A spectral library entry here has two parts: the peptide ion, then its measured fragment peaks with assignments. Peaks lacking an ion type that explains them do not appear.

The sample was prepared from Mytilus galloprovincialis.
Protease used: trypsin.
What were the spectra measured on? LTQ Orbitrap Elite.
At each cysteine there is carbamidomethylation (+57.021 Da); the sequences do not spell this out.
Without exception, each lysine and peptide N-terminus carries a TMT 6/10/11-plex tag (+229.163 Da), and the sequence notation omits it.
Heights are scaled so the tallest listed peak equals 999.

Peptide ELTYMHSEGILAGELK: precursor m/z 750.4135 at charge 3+
<pre>
104.053: 74 (immonium M)
110.071: 915 (immonium H)
136.076: 135 (immonium Y)
225.098: 47 (int HS)
230.170: 311 (intact tag)
269.107: 44 (int MH)
359.213: 69 (b1)
376.276: 226 (y1)
411.164: 50 (int HSEG)
489.362: 147 (y2)
573.344: 392 (b3)
675.425: 340 (y4)
718.400: 107 (b4-H2O)
736.409: 698 (b4)
746.463: 337 (y5)
839.454: 65 (a5)
859.550: 266 (y6)
867.449: 999 (b5)
</pre>
Est. probability: 99%